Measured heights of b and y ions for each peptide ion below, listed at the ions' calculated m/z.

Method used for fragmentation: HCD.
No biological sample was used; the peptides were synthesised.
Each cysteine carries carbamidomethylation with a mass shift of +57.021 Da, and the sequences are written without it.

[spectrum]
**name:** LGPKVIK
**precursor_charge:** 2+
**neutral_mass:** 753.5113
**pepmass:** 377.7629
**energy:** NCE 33
Peak m/z  abundance  assignment
147.113  909  y1
171.113  270  b2
260.197  200  y2
292.710  609  y5++
321.221  629  y6++
359.265  310  y3
396.261  250  b4
487.360  250  y4
495.329  999  b5
584.413  460  y5
608.413  210  b6
641.434  989  y6

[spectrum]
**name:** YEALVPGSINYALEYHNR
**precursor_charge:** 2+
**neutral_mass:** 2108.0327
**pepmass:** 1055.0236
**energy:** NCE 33
Peak m/z  abundance  assignment
175.119  90  y1
289.162  40  y2
293.113  390  b2
364.150  999  b3
426.221  60  y3
477.234  260  b4
576.303  10  b5
589.284  130  y4
590.281  10  y9++
718.327  100  y5
718.849  20  y12++
767.376  410  y13++
816.910  40  y14++
817.409  40  b8
831.411  90  y6
902.448  130  y7
1044.536  20  b10
1065.511  90  y8
1179.554  160  y9
1292.638  50  y10
1379.670  40  y11
1436.692  50  y12
1533.745  979  y13
1632.813  60  y14

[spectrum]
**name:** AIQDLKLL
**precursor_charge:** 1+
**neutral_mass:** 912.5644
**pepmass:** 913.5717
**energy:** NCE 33
Peak m/z  abundance  assignment
185.128  110  b2
313.187  160  b3
373.281  270  y3
428.214  999  b4
486.365  90  y4
541.298  270  b5
669.393  110  b6
729.451  40  y6
782.477  539  b7

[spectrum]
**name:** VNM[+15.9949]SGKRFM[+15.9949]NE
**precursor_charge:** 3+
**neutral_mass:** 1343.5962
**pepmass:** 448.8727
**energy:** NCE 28
Peak m/z  abundance  assignment
148.060  90  y1
214.119  70  b2
492.732  120  y8++
566.250  320  y9++
599.279  30  b10++
623.271  999  y10++
712.308  10  y5
897.425  10  y7
984.457  20  y8

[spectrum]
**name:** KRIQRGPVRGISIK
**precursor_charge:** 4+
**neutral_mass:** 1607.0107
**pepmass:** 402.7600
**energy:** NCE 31
Peak m/z  abundance  assignment
147.113  227  y1
260.197  10  y2
341.727  62  b5++
347.229  21  y3
364.568  41  b9+++
383.576  31  b10+++
421.270  72  b11+++
435.282  51  y8++
441.945  51  y12+++
450.281  999  b12+++
463.793  31  y9++
468.299  10  b8++
487.976  412  b13+++
493.979  402  y13+++
517.334  21  y5
674.918  41  b12++

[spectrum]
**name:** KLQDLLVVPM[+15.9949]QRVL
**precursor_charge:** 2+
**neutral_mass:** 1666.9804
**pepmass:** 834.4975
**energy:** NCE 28
Peak m/z  abundance  assignment
242.186  70  b2
370.245  120  b3
387.271  20  y3
485.272  230  b4
515.330  30  y4
598.356  220  b5
662.365  20  y5
711.440  310  b6
713.908  20  y12++
719.416  60  b12++
759.418  999  y6
768.950  100  b13++
810.508  380  b7
858.487  589  y7
909.577  500  b8
957.555  539  y8
1006.630  150  b9
1070.639  340  y9
1183.723  170  y10
1298.750  80  y11
1426.809  70  y12
1539.893  30  y13

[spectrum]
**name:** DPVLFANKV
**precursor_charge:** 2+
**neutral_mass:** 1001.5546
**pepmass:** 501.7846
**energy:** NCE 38
Peak m/z  abundance  assignment
118.086  40  y1
213.087  999  b2
246.181  470  y2
312.155  819  b3
360.224  370  y3
425.239  140  b4
431.261  320  y4
443.245  30  b8++
572.308  30  b5
578.330  330  y5
643.345  20  b6
691.414  230  y6
790.482  60  y7